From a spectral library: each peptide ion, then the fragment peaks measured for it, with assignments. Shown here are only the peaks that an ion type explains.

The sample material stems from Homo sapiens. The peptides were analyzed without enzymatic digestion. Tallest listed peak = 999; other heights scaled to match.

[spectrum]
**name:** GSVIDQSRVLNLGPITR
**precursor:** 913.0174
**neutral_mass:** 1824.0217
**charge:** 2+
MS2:
1650.917	58 = b16
1622.925	47 = a16
1564.872	42 = y14-NH3
1549.870	41 = b15
1521.880	67 = a15
1451.795	187 = y13-NH3
1339.732	184 = b13
1336.770	69 = y12-NH3
1322.714	29 = b13-NH3
1282.704	75 = b12
1254.717	94 = a12
1208.709	141 = y11-NH3
1169.624	92 = b11
1121.677	64 = y10-NH3
1055.582	55 = b10
982.603	166 = y9
942.501	36 = b9
904.509	393 = parent-NH3++
904.012	239 = parent-H2O++
883.533	185 = y8
843.430	81 = b8
770.449	164 = y7
753.429	61 = y7-NH3
734.918	39 = y13++
677.400	999 = y12++
668.891	136 = y12-NH3++
668.394	95 = y12-H2O++
656.409	121 = y6
613.873	38 = y11++ 13C
613.367	34 = y11++
543.325	219 = y5
526.297	98 = y5-NH3
486.302	97 = y4
472.240	34 = b5
469.275	89 = y4-NH3
357.211	45 = b4
329.219	53 = a4
312.192	35 = int. PIT
276.166	86 = y2
268.164	31 = int. LGP
259.139	145 = y2-NH3
244.128	219 = b3
244.093	37 = int. DQ
226.118	378 = b3-H2O
216.134	45 = a3
211.142	28 = int. PI
183.149	85 = int. PI-CO
175.119	433 = y1
158.092	67 = y1-NH3
155.081	46 = int. GP
Assignment confidence: very high, 99%